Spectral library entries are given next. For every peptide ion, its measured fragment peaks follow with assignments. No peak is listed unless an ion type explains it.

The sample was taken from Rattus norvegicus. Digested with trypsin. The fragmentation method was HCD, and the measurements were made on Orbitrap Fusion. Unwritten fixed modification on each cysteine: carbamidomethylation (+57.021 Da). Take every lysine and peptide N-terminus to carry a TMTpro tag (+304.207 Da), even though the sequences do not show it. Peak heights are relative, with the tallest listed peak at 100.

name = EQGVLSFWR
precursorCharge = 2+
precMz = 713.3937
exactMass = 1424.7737
120.081=48.0 imm F;
158.093=33.3 y1-NH3;
159.092=90.0 imm W;
175.119=100.0 y1;
201.124=10.1 int. LS;
235.108=7.7 int. SF;
285.155=21.8 int. QGV;
305.215=20.1 intact tag;
306.160=8.0 int. FW-CO;
334.155=11.9 int. FW;
344.172=36.3 y2-NH3;
361.198=18.5 y2;
398.240=8.1 int. QGVL;
406.263=18.7 a1;
434.257=52.0 b1;
491.240=17.7 y3-NH3;
508.267=18.6 y3;
562.316=24.6 b2;
578.272=14.1 y4-NH3;
595.300=30.7 y4;
619.338=65.3 b3;
690.410=23.5 a4;
691.357=8.3 y5-NH3;
708.383=17.3 y5;
718.406=64.8 b4;
807.451=8.5 y6;
831.491=26.2 b5;
864.475=24.5 y7;
900.511=29.7 b6-H2O;
918.525=20.0 b6;
974.522=11.7 y8-H2O;
975.509=17.9 y8-NH3;
992.532=67.6 y8
Confidence: 99%